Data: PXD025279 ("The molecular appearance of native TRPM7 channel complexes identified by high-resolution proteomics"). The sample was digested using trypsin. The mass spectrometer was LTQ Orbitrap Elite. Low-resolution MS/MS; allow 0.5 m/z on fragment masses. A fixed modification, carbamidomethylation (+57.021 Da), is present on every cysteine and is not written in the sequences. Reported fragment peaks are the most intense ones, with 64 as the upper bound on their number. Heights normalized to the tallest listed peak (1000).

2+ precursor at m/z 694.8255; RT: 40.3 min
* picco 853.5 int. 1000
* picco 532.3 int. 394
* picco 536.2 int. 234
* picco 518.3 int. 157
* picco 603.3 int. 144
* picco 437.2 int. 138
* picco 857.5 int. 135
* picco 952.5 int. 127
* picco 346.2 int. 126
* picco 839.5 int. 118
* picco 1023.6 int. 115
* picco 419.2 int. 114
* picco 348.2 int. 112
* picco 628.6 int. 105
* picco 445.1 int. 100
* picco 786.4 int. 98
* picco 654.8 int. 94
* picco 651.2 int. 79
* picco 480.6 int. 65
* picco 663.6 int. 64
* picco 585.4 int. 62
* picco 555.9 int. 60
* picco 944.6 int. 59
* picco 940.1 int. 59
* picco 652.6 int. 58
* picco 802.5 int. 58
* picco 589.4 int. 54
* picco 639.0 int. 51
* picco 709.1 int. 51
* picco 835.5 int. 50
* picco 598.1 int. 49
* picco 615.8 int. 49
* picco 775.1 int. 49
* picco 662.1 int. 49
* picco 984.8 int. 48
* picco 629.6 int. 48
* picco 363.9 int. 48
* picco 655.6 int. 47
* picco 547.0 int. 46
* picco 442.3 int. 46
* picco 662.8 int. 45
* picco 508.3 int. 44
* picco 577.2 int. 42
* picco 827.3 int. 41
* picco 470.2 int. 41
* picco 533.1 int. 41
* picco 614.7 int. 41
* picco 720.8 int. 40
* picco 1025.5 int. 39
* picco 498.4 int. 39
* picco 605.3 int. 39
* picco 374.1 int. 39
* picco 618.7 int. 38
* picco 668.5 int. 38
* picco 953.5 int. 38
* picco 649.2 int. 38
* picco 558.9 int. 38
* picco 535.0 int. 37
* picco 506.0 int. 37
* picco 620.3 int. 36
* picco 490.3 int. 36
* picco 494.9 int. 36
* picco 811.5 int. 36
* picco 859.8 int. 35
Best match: DYSAVYSASVNGR (prob. 98%)
Chemical formula: C59H89N17O22
Calculated monoisotopic mass: 1387.6368 Da
Precursor error: -0.3 ppm
Bond coverage: 7 of 12
Species: Rattus norvegicus
Neutral mass: 1387.636 Da
Stretches of unproven order: D1-S3, Y6-S7, N11-R13
Peak assignments: {"y3": 346.2, "b3-H2O": 348.2, "b4-H2O": 419.2, "b4": 437.2, "y4": 445.1, "a5": 508.3, "b5-H2O": 518.3, "y5": 532.3, "y5 M+1": 533.1, "b5": 536.2, "y6-H2O": 585.4, "y6": 603.3, "b7": 786.4, "b8-H2O": 839.5, "y8": 853.5, "b8": 857.5, "y9": 952.5, "y9 M+1": 953.5, "y10": 1023.6, "b10-H2O": 1025.5}